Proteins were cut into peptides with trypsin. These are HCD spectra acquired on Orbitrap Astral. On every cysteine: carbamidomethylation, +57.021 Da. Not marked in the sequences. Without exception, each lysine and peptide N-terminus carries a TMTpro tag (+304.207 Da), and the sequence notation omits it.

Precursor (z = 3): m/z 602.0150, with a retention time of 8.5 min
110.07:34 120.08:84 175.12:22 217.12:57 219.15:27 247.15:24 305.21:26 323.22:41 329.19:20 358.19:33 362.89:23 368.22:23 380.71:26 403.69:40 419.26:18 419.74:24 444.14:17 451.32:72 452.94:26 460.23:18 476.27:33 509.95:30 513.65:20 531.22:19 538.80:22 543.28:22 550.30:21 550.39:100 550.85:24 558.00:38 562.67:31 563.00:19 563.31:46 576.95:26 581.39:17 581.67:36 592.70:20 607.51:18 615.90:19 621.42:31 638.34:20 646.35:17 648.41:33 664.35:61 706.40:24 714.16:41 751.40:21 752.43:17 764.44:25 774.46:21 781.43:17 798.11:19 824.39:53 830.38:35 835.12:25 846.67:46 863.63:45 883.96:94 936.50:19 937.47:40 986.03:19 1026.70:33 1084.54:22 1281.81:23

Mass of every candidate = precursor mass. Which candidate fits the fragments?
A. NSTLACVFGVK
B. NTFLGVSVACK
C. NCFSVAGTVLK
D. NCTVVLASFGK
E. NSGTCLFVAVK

E, peptide NSGTCLFVAVK.

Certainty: 99%
Ions assigned:
451.32: y1
550.39: y2
621.42: y3
563.31: b3
664.35: b4
824.39: b5
937.47: b6
1084.54: b7
646.35: b4-H2O
120.08: imm(F)
305.21: tag ion